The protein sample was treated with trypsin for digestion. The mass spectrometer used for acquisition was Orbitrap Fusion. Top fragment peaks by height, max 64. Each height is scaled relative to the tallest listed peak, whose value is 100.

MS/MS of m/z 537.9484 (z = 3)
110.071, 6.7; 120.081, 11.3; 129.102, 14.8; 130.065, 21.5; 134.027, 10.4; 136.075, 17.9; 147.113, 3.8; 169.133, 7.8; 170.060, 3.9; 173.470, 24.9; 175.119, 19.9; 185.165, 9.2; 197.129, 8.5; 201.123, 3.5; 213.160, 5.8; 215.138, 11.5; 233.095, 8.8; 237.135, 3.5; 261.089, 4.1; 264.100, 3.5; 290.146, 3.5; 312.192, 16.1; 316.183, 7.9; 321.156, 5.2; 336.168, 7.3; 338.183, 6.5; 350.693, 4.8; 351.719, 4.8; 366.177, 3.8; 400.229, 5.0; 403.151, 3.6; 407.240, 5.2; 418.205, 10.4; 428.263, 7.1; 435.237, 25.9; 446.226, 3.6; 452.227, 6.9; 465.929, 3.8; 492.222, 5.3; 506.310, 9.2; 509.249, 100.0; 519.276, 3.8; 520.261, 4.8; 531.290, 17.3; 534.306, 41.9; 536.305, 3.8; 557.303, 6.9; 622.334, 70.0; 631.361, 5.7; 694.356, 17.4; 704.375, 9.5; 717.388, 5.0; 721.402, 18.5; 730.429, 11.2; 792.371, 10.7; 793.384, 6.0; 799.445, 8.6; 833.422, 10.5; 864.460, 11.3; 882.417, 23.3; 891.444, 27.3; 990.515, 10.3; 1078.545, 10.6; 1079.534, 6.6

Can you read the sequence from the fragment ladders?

Taking the precursor at m/z 537.9484 with its charge of 3+, we get a neutral mass of 1610.823 Da.

We read the y series from the C-terminus, starting from water plus a proton (19.018):
y1 175.119: +156.101 = R
y2 338.183: +163.064 = Y
y3 452.227: +114.044 = N
y4 509.249: +57.022 = G
y5 622.334: +113.085 = L/I
y6 721.402: +99.068 = V
y7 882.417: +161.015 = C(+58.01)
y9 1078.545: +196.128 = a gap (could be P + V, in either order)
Remaining mass between the last y ion and MH+: 533.29 = an unassigned stretch

Stepping through the b ions from the N-terminus, beginning from a proton (1.007):
b2 197.129: +196.122 = a gap (could be P + V, in either order)
b4 435.237: +238.108 = a gap (could be H + T, in either order)
b5 534.306: +99.069 = V
b6 631.361: +97.055 = P
b7 730.429: +99.068 = V
b8 891.444: +161.015 = C(+58.01)
b9 990.515: +99.071 = V

The steps fix {196.122}{238.108}VPVC(cm)VLGNYR, where a mass stands for residues that they leave open. I and L are not distinguished.

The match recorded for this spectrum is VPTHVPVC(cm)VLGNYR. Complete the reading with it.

- VP: calculated 196.121, observed 196.122
- TH: calculated 238.107, observed 238.108
The peptide's calculated mass is 1610.824 Da.

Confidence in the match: 99%
Assigned peaks: H immonium (110.071), Y immonium (136.075), a(2) (169.133), y(1) (175.119), internal VL-CO (185.165), b(2) (197.129), internal VL (213.160), internal VC(cm)-CO (233.095), internal HV (237.135), internal VC(cm) (261.089), b(6)++ (316.183), y(2)-NH3 (321.156), internal PTH (336.168), y(2) (338.183), a(4) (407.240), b(4) (435.237), b(8)++ (446.226), y(3) (452.227), y(4)-NH3 (492.222), a(5) (506.310), y(4) (509.249), b(5) (534.306), y(5) (622.334), b(6) (631.361), y(6)-NH3 (704.375), y(6) (721.402), b(7) (730.429), y(7) (882.417), b(8) (891.444), b(9) (990.515), y(9) (1078.545)